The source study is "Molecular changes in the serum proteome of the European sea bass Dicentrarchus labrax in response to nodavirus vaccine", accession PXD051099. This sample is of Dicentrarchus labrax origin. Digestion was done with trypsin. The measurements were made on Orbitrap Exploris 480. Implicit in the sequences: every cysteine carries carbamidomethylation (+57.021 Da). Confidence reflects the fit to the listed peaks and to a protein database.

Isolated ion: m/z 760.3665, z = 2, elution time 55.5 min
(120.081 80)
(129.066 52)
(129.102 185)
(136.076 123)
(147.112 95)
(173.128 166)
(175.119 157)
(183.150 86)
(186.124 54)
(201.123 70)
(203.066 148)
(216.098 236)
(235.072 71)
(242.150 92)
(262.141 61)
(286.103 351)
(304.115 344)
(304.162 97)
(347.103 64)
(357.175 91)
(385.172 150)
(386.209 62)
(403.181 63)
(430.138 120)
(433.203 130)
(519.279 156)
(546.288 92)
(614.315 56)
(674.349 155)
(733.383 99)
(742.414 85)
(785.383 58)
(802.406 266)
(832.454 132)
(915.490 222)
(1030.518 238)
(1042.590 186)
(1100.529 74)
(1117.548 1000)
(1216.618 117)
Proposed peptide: SN(deam)TVSDLQQLEER
Certainty: very strong
PTMs: deamidation on N2; Formula: C61H102N18O27; Monoisotopic mass: 1518.7162 Da; Precursor mass error: +1.5 ppm; Cleavages seen: 11 of 12; From protein: Serpin peptidase inhibitor, clade G (C1 inhibitor), member 1 (serping1, A0A8C4IUI1); Position in protein: 461-473; Observed mass: 1518.718 Da
Identified fragments:
m/z 1117.548: y9
m/z 286.103: b3-H2O
m/z 304.115: b3
m/z 802.406: y6
m/z 1030.518: y8
m/z 915.490: y7
m/z 173.128: internal-TV-CO
m/z 175.119: y1
m/z 674.349: y5
m/z 385.172: b4-H2O
m/z 203.066: b2
m/z 433.203: y3
m/z 1216.618: y10
m/z 304.162: y2
m/z 546.288: y4
m/z 242.150: internal-LQ
m/z 357.175: internal-DLQ
m/z 1100.529: y9-NH3
m/z 201.123: internal-TV
m/z 403.181: b4
m/z 785.383: y6-NH3